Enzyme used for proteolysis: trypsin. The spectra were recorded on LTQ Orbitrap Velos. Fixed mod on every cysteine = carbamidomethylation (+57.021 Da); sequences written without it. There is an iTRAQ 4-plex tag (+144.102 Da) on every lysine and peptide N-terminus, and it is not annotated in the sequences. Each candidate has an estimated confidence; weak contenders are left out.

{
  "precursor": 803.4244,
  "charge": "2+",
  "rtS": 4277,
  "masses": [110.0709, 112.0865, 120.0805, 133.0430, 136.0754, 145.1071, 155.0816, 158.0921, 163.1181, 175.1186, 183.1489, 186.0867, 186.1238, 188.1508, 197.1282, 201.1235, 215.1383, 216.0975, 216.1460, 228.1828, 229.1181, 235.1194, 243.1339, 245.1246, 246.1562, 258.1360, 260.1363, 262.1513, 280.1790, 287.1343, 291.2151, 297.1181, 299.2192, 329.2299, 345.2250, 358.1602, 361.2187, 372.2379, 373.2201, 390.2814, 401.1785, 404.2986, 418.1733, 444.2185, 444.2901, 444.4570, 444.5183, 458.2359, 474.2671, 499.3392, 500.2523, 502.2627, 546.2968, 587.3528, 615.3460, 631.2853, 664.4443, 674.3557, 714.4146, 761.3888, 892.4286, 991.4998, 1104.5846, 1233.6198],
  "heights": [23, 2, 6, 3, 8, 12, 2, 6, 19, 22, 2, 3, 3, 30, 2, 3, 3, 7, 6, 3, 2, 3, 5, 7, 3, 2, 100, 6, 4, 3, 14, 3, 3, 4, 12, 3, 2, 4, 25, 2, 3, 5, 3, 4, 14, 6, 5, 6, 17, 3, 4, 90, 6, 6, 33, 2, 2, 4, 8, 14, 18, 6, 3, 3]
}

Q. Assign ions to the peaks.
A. 112.09 immonium R-NH3, 158.09 y_1-NH3, 175.12 y_1, 186.09 internal AN, 215.14 internal IE-CO, 216.10 internal SQ, 243.13 internal IE, 245.12 y_2-NH3, 260.14 b_1, 262.15 y_2, 287.13 internal SQA, 345.23 a_2, 361.22 y_3, 373.22 b_2, 401.18 internal SQAN, 418.17 internal MSQA, 458.24 y_4-NH3, 474.27 a_3, 502.26 b_3, 546.30 y_5, 587.35 a_4, 615.35 b_4, 674.36 y_6, 714.41 b_5, 761.39 y_7, 892.43 y_8, 991.50 y_9, 1104.58 y_10, 1233.62 y_11

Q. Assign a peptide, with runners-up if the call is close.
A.
  DIELVMSQANVSR, probability 0.99

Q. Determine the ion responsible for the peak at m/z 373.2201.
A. The m/z 373.2201 peak is b_2, meaning the first 2 residues (DI), charge 1+.

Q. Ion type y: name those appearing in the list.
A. y1, y2, y3, y5, y6, y7, y8, y9, y10 and y11.

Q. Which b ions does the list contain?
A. b1, b2, b3, b4 and b5.